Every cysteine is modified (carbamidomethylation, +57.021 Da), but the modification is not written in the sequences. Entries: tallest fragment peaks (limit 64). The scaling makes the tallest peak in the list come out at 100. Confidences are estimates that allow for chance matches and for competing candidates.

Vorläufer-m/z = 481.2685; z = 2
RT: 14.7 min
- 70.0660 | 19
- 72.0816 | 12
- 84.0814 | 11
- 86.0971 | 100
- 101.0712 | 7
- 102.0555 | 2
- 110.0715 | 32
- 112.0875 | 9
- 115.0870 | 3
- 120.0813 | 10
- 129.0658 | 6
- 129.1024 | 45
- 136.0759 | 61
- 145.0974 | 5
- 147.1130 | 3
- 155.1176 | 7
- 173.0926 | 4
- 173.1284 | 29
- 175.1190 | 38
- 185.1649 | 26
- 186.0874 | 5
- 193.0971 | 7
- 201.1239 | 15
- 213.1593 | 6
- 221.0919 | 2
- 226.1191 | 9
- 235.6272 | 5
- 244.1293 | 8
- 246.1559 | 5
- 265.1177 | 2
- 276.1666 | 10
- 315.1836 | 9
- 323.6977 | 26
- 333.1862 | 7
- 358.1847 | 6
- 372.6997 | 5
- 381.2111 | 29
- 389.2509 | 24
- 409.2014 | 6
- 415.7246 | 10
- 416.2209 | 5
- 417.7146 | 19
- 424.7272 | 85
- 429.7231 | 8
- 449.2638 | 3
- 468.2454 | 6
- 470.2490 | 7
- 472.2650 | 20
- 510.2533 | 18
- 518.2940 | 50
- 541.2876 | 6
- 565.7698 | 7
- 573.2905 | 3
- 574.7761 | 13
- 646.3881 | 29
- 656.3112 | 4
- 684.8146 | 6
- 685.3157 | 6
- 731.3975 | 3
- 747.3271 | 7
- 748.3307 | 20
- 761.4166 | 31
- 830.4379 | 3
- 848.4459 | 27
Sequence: LSDKELTR, secure
Precursor error: -1.6 ppm; Matched intensity: 57%; Backbone bonds with an ion: 7 of 7; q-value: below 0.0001; Neutral mass: 960.522 Da
Peaks accounted for:
m/z 84.0814: Imm-K-NH3
m/z 86.0971: Imm-L/I
m/z 102.0555: Imm-E
m/z 112.0875: Imm-R-NH3
m/z 173.1284: a2
m/z 175.1190: y1
m/z 201.1239: b2
m/z 244.1293: internal DK
m/z 276.1666: y2
m/z 315.1836: y5-NH3 2+
m/z 323.6977: y5 2+
m/z 372.6997: y6-NH3 2+
m/z 381.2111: y6 2+
m/z 389.2509: y3
m/z 415.7246: y7-H2O 2+
m/z 424.7272: y7 2+
m/z 472.2650: p-H2O 2+
m/z 518.2940: y4
m/z 573.2905: b5
m/z 646.3881: y5
m/z 761.4166: y6
m/z 830.4379: y7-H2O
m/z 848.4459: y7

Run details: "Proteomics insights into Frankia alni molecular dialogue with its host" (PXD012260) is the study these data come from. This one is from Frankia alni ACN14a. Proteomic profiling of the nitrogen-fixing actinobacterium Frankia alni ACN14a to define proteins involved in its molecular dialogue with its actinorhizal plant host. Sample details: strain: ACN14a. Digestion was done with trypsin. Data acquired on Q Exactive.